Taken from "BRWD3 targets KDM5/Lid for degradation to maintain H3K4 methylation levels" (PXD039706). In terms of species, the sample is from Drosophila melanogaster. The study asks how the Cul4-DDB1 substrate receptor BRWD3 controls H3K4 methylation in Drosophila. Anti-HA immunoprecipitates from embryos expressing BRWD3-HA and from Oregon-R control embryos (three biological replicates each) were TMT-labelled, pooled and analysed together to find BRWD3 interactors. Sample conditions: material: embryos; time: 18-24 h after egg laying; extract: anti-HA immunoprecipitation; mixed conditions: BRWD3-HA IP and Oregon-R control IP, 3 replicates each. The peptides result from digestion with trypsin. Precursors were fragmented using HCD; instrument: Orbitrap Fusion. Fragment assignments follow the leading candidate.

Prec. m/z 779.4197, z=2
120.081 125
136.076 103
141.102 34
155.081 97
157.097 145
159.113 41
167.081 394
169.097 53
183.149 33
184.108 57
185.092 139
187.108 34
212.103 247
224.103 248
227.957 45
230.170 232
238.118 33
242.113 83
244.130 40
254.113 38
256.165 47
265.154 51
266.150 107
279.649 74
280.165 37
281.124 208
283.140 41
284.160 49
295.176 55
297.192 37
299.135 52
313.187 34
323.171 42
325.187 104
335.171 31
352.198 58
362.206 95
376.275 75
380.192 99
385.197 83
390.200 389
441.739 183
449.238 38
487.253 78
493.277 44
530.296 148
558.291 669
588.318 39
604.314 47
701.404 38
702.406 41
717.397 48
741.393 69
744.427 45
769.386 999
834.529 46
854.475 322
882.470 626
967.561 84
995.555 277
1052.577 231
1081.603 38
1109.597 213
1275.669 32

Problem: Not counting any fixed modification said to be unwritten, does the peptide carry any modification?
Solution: Yes, the peptide carries a TMT 6/10/11-plex tag on the N-terminus and carbamidomethylation on C1.

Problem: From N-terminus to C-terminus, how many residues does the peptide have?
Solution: Residues: 13.

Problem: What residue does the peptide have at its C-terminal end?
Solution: Phenylalanine, symbol F.

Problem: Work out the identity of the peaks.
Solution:
- y2, 265.15
- y4, 449.24
- b1, 390.20
- b2, 487.25
- b3, 558.29
- b5, 769.39
- b6, 882.47
- b7, 995.56
- b8, 1052.58
- b9, 1109.60
- b11-H2O, 1275.67
- a1, 362.21
- a3, 530.30
- a5, 741.39
- a6, 854.48
- a7, 967.56
- a9, 1081.60
- internal PA-CO, 141.10
- internal GP, 155.08
- internal PS-CO, 157.10
- internal SV-CO, 159.11
- internal PS-H2O, 167.08
- internal PA, 169.10
- internal PN-CO, 184.11
- internal PS, 185.09
- internal SV, 187.11
- internal PN, 212.10
- internal GPS-H2O, 224.10
- internal GPS, 242.11
- internal PAP, 266.15
- internal APN, 283.14
- internal PSV, 284.16
- internal GGPS, 299.14
- internal PNL, 325.19
- internal PAPN, 380.19
- internal PAPNL, 493.28
- immonium F, 120.08
- tag ion, 230.17

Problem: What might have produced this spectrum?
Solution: {"(tmt)-C(cam)PAPNLLGGPSVF": "99%"}

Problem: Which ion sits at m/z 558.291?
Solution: The ion observed at m/z 558.291 is b3. It represents the first 3 residues (CPA), charge 1+.